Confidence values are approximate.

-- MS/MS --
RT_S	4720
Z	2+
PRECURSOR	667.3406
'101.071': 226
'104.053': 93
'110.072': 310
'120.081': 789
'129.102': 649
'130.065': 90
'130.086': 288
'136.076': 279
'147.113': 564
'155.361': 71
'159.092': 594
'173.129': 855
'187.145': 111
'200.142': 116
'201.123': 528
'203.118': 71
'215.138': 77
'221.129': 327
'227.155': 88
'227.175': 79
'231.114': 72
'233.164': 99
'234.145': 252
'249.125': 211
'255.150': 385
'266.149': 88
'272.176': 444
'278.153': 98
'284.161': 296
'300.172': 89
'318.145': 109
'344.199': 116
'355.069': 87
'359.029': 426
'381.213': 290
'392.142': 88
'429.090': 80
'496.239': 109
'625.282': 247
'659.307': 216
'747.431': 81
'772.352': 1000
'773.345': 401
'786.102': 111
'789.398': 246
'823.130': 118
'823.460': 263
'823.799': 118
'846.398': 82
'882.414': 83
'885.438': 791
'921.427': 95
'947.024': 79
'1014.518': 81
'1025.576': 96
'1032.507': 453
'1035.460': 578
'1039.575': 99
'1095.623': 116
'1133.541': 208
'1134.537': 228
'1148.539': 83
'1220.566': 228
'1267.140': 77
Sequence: LSTFLFEDFSK
How sure: 99%
Formula: C64H92N12O19 | Calculated monoisotopic mass: 1332.6602 Da | Precursor mass error: +4.9 ppm | Intensity explained: 52% | Source protein: Sigma intracellular receptor 2 (TMEM97, Q5BJF2) | Residues: 115-125 | Organism: Homo sapiens | Order not shown by the fragments: L1-S2
Fragment annotation: 120.081 -> F immonium, 129.102 -> y1-H2O, 130.086 -> y1-NH3, 147.113 -> y1, 173.129 -> a2, 201.123 -> b2, 221.129 -> internal TF-CO, 231.114 -> internal TF-H2O, 234.145 -> y2, 249.125 -> internal TF, 284.161 -> b3-H2O, 381.213 -> y3, 496.239 -> y4, 625.282 -> y5, 772.352 -> y6, 885.438 -> y7, 1032.507 -> y8, 1133.541 -> y9, 1134.537 -> y9 isotope

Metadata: Species sampled: Homo sapiens. Experimental condition: strain: U2OS; treatment: untreated; time: 0 h; extract: His10-SUMO-2 conjugate purification (denaturing). Dissociation method: HCD.